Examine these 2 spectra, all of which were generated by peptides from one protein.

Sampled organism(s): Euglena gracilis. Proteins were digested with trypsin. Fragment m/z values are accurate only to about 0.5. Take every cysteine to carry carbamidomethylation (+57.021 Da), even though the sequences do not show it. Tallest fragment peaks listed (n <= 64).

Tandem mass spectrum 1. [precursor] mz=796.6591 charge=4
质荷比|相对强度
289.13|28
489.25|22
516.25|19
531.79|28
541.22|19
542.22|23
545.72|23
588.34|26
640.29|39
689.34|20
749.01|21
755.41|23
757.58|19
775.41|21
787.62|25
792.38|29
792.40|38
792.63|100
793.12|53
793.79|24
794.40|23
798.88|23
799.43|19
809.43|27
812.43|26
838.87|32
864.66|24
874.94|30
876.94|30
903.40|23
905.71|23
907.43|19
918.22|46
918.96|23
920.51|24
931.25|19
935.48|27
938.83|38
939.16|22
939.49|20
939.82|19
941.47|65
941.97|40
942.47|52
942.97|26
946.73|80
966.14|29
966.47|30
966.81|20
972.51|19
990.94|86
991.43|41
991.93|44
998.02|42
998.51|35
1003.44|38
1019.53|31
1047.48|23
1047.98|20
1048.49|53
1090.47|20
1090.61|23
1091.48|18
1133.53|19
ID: KASQTYLKGILGFTDEELVSTDFVHDNR [99%]
Ions assigned: 289.13 = y2 +NR, 541.22 = y4 +HD, 640.29 = y5 +V, 1003.44 = y8 +TDF, 1090.47 = y9 +S, 838.87 = y14^2, 990.94 = y17^2 +GFT, 966.81 = y25^3, 1019.53 = y27^3 +AS, 516.25 = b5, 792.38 = b7 +YL, 920.51 = b8 +K, 489.25 = b9^2 +G, 1090.61 = b10 +I, 812.43 = b15^2, 876.94 = b16^2 +E, 941.47 = b17^2 +E, 998.02 = b18^2 +L, 775.41 = b7-17, 545.72 = y9^2 or b10^2, 1047.48 = y18^2 or b19^2, 1091.48 = b10 M+1

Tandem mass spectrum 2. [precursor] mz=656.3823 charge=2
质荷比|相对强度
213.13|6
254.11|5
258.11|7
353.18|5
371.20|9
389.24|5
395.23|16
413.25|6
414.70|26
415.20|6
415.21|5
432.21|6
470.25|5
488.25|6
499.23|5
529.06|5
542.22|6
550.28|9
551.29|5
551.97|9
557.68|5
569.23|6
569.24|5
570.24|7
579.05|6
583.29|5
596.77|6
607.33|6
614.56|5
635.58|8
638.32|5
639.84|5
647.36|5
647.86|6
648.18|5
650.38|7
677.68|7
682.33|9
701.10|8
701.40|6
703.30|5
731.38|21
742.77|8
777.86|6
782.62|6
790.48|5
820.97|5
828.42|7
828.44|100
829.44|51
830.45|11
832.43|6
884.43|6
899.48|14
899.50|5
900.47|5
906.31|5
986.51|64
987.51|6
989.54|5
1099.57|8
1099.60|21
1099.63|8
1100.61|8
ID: VIISAPGK[GG]GDLK [98%]
Ions assigned: 432.21 = y4, 731.38 = y6 +GK[GG], 828.44 = y7 +P, 414.70 = y7^2, 899.48 = y8 +A, 986.51 = y9 +S, 1099.60 = y10 +I, 550.28 = y10^2, 213.13 = b2 +VI, 413.25 = b4 +IS, 638.32 = b7 +APG, 395.23 = b4-18, 647.36 = precursor-18^2, 829.44 = y7 M+1, 987.51 = y9 M+1

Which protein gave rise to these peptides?
Glyceraldehyde-3-phosphate dehydrogenase (gapC, Q43311).

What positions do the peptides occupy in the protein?
VIISAPGKGDLK (132-143), KASQTYLKGILGFTDEELVSTDFVHDNR (279-306).

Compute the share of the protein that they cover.
40 out of 353 residues (11%).